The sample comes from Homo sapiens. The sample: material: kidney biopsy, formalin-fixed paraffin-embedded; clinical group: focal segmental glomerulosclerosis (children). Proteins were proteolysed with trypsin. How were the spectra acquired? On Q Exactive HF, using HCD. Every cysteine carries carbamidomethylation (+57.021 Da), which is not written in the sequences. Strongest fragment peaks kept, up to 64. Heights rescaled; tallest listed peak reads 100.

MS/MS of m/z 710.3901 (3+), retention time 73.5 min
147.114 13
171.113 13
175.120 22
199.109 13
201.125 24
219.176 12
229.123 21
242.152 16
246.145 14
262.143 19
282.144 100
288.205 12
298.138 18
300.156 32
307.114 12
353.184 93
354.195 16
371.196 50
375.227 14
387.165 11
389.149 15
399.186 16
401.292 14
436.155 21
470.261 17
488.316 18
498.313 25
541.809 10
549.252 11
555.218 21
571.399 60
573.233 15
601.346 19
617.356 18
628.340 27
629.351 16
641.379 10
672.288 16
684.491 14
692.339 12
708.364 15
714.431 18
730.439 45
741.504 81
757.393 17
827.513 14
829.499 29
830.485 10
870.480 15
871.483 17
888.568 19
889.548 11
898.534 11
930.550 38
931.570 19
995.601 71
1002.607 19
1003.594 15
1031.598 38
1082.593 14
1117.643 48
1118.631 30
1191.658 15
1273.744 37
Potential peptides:
* [Formyl]-GLTAVSNNAGVDNFGLGLLLR	probable
Formula: C93H153N27O30 | Theoretical neutral mass: 2128.1277 Da | Precursor mass error: +9.8 ppm | Bond coverage: 14 of 20 | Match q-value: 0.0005 | Protein: Succinyl-CoA:3-ketoacid coenzyme A transferase 1, mitochondrial (OXCT1, P55809) | Precursor neutral mass: 2128.148 Da
Peak identities:
* 282.144 = b3-H2O+
* 353.184 = b4-H2O+
* 741.504 = y7+
* 571.399 = y5+
* 371.196 = b4+
* 1117.643 = y10+
* 1273.744 = y12+
* 300.156 = b3+
* 175.120 = y1+
* 888.568 = y8+
* 1002.607 = y9+
* 871.483 = y17-NH3++
* 470.261 = b5+
* 401.292 = y3+
* 684.491 = y6+
* 171.113 = a2+
* 199.109 = b2+
* 288.205 = y2+
* 387.165 = int SNNA